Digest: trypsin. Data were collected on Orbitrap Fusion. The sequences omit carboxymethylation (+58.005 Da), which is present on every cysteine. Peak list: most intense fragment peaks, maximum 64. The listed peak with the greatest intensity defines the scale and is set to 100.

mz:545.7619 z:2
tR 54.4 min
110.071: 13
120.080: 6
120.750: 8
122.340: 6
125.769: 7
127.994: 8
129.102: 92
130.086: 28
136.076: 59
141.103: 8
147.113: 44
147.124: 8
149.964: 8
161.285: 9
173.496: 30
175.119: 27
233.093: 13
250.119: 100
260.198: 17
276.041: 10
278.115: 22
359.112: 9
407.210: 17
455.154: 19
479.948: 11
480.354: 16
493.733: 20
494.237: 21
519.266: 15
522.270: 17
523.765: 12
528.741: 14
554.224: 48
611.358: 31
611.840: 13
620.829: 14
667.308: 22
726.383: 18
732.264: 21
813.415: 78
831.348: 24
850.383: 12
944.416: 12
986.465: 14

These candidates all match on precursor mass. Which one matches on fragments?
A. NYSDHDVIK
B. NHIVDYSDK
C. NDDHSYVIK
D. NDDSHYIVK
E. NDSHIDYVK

A, peptide NYSDHDVIK. The number of matched b and y ions is 9 for A, 2 for B, 4 for C, 3 for D and 2 for E.

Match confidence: very strong, 99%
Peaks accounted for: a_2 250.12, y_1-H2O 129.10, y_7 813.42, imm Y 136.08, y_1 147.11, y_5 611.36, y_1-NH3 130.09, b_2 278.12, b_6 732.26, internal SDHD 455.15, y_6 726.38, y_7++ 407.21, y_2 260.20, imm H 110.07, b_8 944.42